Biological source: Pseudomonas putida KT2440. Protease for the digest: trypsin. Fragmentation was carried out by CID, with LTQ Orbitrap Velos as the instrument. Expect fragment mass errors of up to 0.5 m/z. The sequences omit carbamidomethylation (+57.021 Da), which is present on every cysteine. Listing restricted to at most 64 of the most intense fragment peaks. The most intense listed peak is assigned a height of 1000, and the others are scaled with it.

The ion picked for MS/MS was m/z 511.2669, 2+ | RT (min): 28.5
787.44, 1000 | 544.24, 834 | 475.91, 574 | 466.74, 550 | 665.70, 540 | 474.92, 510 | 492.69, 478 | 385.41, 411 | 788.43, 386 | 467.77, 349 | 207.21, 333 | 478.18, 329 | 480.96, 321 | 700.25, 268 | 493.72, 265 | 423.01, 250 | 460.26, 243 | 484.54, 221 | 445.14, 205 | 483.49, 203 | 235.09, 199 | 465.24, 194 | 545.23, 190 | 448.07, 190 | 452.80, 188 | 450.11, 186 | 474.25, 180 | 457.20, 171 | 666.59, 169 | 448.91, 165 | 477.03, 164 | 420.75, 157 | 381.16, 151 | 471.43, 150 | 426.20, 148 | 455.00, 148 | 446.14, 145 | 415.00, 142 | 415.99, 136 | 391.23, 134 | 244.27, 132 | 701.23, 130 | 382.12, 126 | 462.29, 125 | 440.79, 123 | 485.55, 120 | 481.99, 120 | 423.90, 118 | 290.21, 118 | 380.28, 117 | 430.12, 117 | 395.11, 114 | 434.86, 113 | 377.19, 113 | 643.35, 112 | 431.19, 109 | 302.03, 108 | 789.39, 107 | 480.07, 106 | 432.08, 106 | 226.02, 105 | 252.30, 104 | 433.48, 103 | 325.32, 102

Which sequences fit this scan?
1) YASGVSVNPK | 0.99

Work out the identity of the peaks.
207.21 -> a2, 235.09 -> b2, 244.27 -> y2, 457.20 -> y4, 478.18 -> b5, 544.24 -> y5, 545.23 -> y5+i, 643.35 -> y6, 787.44 -> y8, 788.43 -> y8+i

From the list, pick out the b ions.
b2 and b5.